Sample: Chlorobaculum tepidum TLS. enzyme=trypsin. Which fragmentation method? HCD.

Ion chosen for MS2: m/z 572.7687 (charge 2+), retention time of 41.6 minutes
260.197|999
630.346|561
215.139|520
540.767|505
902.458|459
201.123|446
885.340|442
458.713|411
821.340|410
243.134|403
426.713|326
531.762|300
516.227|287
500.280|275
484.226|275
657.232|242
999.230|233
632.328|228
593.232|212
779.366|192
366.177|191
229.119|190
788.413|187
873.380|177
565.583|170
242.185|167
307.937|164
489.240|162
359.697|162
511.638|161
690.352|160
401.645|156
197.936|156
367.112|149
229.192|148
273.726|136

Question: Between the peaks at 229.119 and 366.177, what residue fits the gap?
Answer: Difference 137.058, in line with histidine (H) (residue mass 137.059).

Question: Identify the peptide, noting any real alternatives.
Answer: IDHM[Oxidation]QEDLK
Confidence: 0.99
Runners-up: n/a

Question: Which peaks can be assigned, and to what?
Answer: {"y2": 260.197, "y5": 632.328, "y6": 779.366, "y7²⁺": 458.713, "y8²⁺": 516.227, "b2": 229.119, "b3": 366.177, "b7": 885.340, "y2-H2O": 242.185, "y7-CH4SO²⁺": 426.713, "y8-CH4SO²⁺": 484.226, "b7-CH4SO": 821.340, "a2": 201.123, "parent-CH4SO²⁺": 540.767}

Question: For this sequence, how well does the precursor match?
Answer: With a calculated m/z of 572.7688, the error comes to -0.2 ppm.

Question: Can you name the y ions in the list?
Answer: y2, y5, y6, y7 and y8.

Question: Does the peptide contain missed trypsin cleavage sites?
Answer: No.